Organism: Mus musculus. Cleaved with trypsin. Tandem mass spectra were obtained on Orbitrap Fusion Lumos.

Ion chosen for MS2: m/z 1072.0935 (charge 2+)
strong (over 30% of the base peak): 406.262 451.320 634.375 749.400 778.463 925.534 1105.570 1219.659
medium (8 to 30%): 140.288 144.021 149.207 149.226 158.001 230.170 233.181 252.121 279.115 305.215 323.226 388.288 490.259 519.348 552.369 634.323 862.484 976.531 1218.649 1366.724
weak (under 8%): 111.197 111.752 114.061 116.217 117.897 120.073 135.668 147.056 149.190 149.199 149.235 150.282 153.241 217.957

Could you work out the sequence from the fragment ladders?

The neutral mass is 2142.172 Da for the 2+ precursor at m/z 1072.0935.

y series, read from the C-terminus, beginning at water plus a proton (19.018):
y1 451.320: +432.302 = K(+304.21)
y2 552.369: +101.049 = T
y4 778.463: +226.094 = a gap (could be E + P, in either order)
y5 925.534: +147.071 = F
From the last y ion to the whole peptide (MH+): 1217.65 = an unassigned stretch

b series | from N-terminus | start H+ (1.007):
b1 406.262: +405.255 = T with the terminal +304.21
b2 519.348: +113.086 = L/I
b3 634.375: +115.027 = D
b4 749.400: +115.025 = D
b5 862.484: +113.084 = L/I
b6 976.531: +114.047 = N
b7 1105.570: +129.039 = E
b8 1218.649: +113.079 = L/I

Result: (tmtpro)-TLDDLNELF[226.094 Da]TK(tmtpro), incomplete where a mass is shown. L stands for leucine or isoleucine, which have the same mass.

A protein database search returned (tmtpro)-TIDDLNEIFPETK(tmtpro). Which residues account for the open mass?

226.094 Da is PE, whose residues add up to 226.095.
The peptide's calculated mass is 2142.171 Da.

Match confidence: high, 99%
Peak assignments: 778.46 = y4+ | 1105.57 = b7+ | 749.40 = b4+ | 451.32 = y1+ | 634.38 = b3+ | 925.53 = y5+ | 406.26 = b1+ | 976.53 = b6+ | 552.37 = y2+ | 305.22 = tag ion | 862.48 = b5+ | 519.35 = b2+ | 1218.65 = b8+